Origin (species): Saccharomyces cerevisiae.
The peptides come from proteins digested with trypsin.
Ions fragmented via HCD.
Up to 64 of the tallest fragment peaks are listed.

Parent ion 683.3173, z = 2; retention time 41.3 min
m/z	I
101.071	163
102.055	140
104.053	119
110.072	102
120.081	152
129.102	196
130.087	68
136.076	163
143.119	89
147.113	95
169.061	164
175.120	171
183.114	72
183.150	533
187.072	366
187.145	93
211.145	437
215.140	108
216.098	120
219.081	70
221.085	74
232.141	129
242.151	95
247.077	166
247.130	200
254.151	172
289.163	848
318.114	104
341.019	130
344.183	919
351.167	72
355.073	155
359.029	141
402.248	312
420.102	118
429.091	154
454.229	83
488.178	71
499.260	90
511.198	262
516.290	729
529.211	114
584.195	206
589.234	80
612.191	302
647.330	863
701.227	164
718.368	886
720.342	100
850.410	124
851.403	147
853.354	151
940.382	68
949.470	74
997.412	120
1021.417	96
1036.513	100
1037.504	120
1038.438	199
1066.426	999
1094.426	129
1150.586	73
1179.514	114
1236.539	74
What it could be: {"MDATSTLSSQPLD": "highly likely"}
Chemical formula: C55H92N14O24S; Calculated mass: 1364.6130 Da; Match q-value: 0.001; Protein match: Outer mitochondrial transmembrane helix translocase (MSP1, P28737); Position in protein: 350-362; Precursor neutral mass: 1364.620 Da
Matched peaks:
* 101.07 = Imm-Q
* 104.05 = Imm-M
* 219.08 = a2
* 247.08 = b2
* 247.13 = y2
* 318.11 = b3
* 344.18 = y3
* 454.23 = y4-H2O
* 488.18 = b5-H2O
* 589.23 = b6-H2O